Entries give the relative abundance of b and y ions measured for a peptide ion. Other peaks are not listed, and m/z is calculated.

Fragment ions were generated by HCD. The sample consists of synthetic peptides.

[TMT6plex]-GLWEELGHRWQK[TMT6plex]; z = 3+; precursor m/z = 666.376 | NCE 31
287.192	420	b1
376.276	789	y1
400.276	509	b2
423.761	140	y4 2+
492.290	170	y5 2+
504.334	390	y2
520.801	110	y6 2+
576.306	100	b8 2+
577.343	999	y7 2+
586.355	300	b3
641.865	430	y8 2+
654.357	280	b9 2+

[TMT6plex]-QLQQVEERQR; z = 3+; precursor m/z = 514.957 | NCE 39
175.119	779	y1
230.143	180	y3 2+
294.664	280	y4 2+
303.178	210	y2
358.229	999	b1
408.720	40	y6 2+
459.279	60	y3
471.313	689	b2
472.749	40	y7 2+
536.778	60	y8 2+
588.321	80	y4
593.320	120	y9 2+
599.371	519	b3
620.846	60	b8 2+
684.875	90	b9 2+
717.364	80	y5
727.430	260	b4
816.432	40	y6
826.498	80	b5
944.491	30	y7
955.541	70	b6
1072.549	40	y8
1084.584	30	b7

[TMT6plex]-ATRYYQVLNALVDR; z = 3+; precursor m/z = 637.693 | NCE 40
175.119	999	y1
279.682	95	b3 2+
290.146	67	y2
301.207	81	b1
389.214	67	y3
402.255	40	b2
442.745	27	b5 2+
502.298	95	y4
506.774	149	b6 2+
556.309	149	b7 2+
573.336	108	y5
612.851	108	b8 2+
669.872	243	b9 2+
687.378	257	y6
705.391	364	b10 2+
800.462	162	y7
899.531	95	y8
1012.541	54	b6
1027.589	54	y9
1190.653	27	y10

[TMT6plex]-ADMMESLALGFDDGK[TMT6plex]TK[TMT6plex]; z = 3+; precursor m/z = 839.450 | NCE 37
301.207	190	b1
376.276	340	y1
416.234	579	b2
417.794	40	y3 2+
446.305	999	y4 2+
477.323	160	y2
503.818	490	y5 2+
547.275	240	b3
561.332	70	y6 2+
634.866	80	y7 2+
663.377	200	y8 2+
678.315	170	b4
719.919	130	y9 2+
755.438	120	y10 2+
807.358	270	b5
811.980	100	y11 2+
855.496	80	y12 2+
891.603	140	y4
894.390	310	b6
920.017	40	y13 2+
985.537	20	y14 2+
1006.630	70	y5
1007.474	160	b7
1051.057	60	y15 2+
1078.511	200	b8
1108.571	30	y16 2+
1121.657	100	y6
1191.595	90	b9
1248.617	30	b10
1268.725	40	y7
1325.747	130	y8
1438.831	50	y9
1625.739	30	b13